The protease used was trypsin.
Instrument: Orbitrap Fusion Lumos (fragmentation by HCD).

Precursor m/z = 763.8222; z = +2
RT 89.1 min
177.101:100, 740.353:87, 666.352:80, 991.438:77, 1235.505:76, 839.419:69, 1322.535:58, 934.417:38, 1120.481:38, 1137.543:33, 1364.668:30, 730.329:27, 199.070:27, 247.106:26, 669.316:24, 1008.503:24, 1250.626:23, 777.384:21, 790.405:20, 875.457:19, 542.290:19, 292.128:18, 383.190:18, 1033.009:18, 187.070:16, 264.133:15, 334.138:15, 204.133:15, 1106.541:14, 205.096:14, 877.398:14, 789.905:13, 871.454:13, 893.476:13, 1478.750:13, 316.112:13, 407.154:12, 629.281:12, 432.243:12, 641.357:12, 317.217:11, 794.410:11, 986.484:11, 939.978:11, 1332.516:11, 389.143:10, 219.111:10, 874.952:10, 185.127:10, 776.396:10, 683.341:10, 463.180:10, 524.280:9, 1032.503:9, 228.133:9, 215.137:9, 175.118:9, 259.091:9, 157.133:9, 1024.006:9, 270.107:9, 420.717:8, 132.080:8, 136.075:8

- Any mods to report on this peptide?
  Yes, list carbamidomethylation on the N-terminus and carbamidomethylation on C9.

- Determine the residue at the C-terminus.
  R (arginine).

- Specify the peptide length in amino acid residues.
  It contains 12 residues.

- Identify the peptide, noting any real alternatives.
  [+57.0215]-FSDEGGFTC[+57.0215]FFR
Est. probability: 85%
Next best: none found

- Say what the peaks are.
  177.101: a1
991.438: y8
1235.505: y10
1322.535: y11
934.417: y7
1120.481: y9
730.329: y5
292.128: b2
264.133: a2
205.096: b1
877.398: y6
407.154: b3
629.281: y4
389.143: b3-H2O
175.118: y1

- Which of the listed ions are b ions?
  b1, b2 and b3.